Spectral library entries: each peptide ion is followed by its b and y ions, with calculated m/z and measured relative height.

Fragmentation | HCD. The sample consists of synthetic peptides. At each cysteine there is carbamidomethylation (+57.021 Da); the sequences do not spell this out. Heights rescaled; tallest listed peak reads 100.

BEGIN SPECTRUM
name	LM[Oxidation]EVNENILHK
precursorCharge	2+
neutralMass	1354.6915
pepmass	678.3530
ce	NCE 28
peak_mz|Relative intensity|assignment
147.113|32|y1
261.127|35|b2
284.172|20|y2
390.169|28|b3
397.256|17|y3
489.238|11|b4
548.293|14|y9^2+
621.811|26|y10^2+
624.383|9|y5
753.425|12|y6
867.468|56|y7
966.537|36|y8
1095.579|100|y9
END SPECTRUM

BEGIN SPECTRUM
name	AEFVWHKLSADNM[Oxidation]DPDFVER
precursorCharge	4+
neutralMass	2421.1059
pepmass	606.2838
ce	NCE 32
peak_mz|Relative intensity|assignment
175.119|14|y1
201.087|34|b2
275.653|2|y4^2+
304.162|11|y2
348.155|20|b3
381.693|43|y6^2+
403.230|19|y3
439.206|2|y7^2+
447.224|7|b4
466.898|2|b12^3+
515.910|2|b13^3+
550.298|54|y4
585.309|2|b10^2+
633.303|4|b5
642.822|9|b11^2+
665.325|37|y5
699.844|22|b12^2+
741.349|2|y18^3+
762.378|100|y6
770.362|3|b6
773.361|3|b13^2+
830.875|13|b14^2+
877.405|9|y7
898.457|3|b7
936.915|3|b16^2+
1011.541|3|b8
END SPECTRUM

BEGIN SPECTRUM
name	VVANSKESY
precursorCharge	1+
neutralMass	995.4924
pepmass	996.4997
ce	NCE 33
peak_mz|Relative intensity|assignment
199.144|45|b2
270.181|32|b3
384.224|16|b4
471.256|26|b5
526.251|63|y4
599.351|14|b6
613.283|45|y5
727.326|22|y6
728.394|100|b7
798.363|31|y7
815.426|39|b8
END SPECTRUM

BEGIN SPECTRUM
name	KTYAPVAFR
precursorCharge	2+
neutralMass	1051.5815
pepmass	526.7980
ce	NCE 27
peak_mz|Relative intensity|assignment
175.119|8|y1
230.150|25|b2
295.176|9|y5^2+
322.187|2|y2
330.695|2|y6^2+
393.224|9|y3
464.250|20|b4
492.293|3|y4
589.346|100|y5
660.383|39|y6
823.446|87|y7
924.494|94|y8
END SPECTRUM